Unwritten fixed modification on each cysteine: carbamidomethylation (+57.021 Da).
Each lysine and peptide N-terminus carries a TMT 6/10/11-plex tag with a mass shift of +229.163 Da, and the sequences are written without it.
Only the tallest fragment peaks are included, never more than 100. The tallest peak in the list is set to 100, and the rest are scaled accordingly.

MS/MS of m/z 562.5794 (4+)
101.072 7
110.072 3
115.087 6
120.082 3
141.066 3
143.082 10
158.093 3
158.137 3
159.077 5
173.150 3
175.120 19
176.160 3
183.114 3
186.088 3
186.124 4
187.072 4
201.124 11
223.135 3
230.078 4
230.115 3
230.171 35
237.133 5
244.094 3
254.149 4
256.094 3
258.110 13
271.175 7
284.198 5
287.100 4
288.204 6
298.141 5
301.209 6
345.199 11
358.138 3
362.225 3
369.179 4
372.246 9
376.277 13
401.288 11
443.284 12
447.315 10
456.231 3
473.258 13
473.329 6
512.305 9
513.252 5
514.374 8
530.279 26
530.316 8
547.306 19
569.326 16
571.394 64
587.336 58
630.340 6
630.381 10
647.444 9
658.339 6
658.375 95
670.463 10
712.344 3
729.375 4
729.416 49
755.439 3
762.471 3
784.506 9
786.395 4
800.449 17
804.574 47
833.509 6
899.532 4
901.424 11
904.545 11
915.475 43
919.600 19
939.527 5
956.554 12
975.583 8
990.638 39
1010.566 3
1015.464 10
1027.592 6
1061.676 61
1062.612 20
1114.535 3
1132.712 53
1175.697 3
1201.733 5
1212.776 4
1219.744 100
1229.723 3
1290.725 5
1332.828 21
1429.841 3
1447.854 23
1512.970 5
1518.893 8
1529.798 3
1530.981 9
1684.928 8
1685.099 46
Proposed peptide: AAASGAAADLSAAADKAK
Estimated confidence: 99%
Formula: C88[13C]12H170N23[15N]3O31
Calculated mass: 2246.2839 Da
Cleavages seen: 17 of 17
Protein: LIPOPROTEIN (H16_A3341, Q0K6G1)
Residues: 61-78
What each peak is: 1219.744 (y8), 658.375 (b6), 1061.676 (y6), 587.336 (b5), 1132.712 (y7), 729.416 (b7), 804.574 (y3), 915.475 (b9), 990.638 (y5), 230.171 (whole tag), 1447.854 (y10), 1332.828 (y9), 919.600 (y4), 800.449 (b8), 569.326 (b5-H2O), 376.277 (y1), 258.110 (internal-AAD), 443.284 (b3), 201.124 (internal-LS), 630.381 (a6), 447.315 (y2), 143.082 (internal-AA), 512.305 (b4-H2O), 372.246 (b2), 530.316 (b4), 1518.893 (y11), 301.209 (b1), 115.087 (internal-AA-CO), 1201.733 (y8-H2O), 159.077 (internal-AS), 187.072 (internal-AD), 183.114 (internal-LS-H2O), 1429.841 (y10-H2O), 141.066 (internal-AS-H2O), 230.115 (internal-AAS)

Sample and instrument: Taxon: Cupriavidus necator H16. Experimental condition: strain: H16; material: cells. Digestion: trypsin. Data acquired on Q Exactive. Fragment m/z values are singly charged equivalents where a charge could be assigned, and as recorded otherwise.